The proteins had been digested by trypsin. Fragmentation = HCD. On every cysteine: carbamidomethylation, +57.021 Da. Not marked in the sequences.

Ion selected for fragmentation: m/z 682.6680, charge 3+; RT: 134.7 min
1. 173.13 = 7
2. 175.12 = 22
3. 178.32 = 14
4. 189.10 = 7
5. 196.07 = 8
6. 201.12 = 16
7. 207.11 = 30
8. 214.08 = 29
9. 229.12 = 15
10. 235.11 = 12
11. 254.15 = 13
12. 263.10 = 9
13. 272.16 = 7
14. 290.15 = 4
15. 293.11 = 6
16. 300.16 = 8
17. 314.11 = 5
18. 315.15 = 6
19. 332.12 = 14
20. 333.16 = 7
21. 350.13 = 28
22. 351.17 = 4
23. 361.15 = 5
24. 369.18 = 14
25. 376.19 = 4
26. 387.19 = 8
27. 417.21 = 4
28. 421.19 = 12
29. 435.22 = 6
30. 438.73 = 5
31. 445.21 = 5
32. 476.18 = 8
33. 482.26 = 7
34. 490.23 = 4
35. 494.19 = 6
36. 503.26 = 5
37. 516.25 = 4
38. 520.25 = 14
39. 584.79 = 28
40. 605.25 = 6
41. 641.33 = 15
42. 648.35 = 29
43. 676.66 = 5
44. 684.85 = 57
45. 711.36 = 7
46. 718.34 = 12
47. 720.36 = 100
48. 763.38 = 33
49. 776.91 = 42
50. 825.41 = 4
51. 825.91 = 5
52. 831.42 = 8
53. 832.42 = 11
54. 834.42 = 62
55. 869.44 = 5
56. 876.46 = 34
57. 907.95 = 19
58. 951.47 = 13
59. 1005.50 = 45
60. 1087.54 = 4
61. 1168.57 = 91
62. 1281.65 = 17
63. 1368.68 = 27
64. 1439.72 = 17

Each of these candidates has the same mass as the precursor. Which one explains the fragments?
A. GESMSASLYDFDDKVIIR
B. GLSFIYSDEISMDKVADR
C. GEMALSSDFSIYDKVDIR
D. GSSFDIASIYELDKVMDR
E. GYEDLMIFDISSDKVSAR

GSSFDIASIYELDKVMDR, choice D.

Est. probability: 0.99
Peak assignments: y12²⁺ 720.36 | y9 1168.57 | y14²⁺ 834.42 | y11²⁺ 684.85 | y8 1005.50 | y13²⁺ 776.91 | y7 876.46 | y6 763.38 | internal SF-CO 207.11 | b3-H2O 214.08 | y5 648.35 | internal SFD 350.13 | y9²⁺ 584.79 | y11 1368.68 | y1 175.12 | y15²⁺ 907.95 | y12 1439.72 | y10 1281.65 | internal SI 201.12 | y10²⁺ 641.33 | internal DI 229.12 | internal SFD-H2O 332.12 | y4 520.25 | internal IAS-H2O 254.15 | y16²⁺ 951.47 | internal SF 235.11 | y3 421.19 | internal FD 263.10 | b5-H2O 476.18 | internal DIA 300.16 | internal DIAS 387.19 | y12-H2O²⁺ 711.36 | internal IAS 272.16 | internal SI-CO 173.13 | internal YE 293.11 | b5 494.19 | internal ASIY 435.22 | y8²⁺ 503.26 | b4-H2O 361.15 | y7²⁺ 438.73 | y14-NH3²⁺ 825.91 | precursor-H2O³⁺ 676.66 | y2 290.15 | internal FDI 376.19 | y14-H2O²⁺ 825.41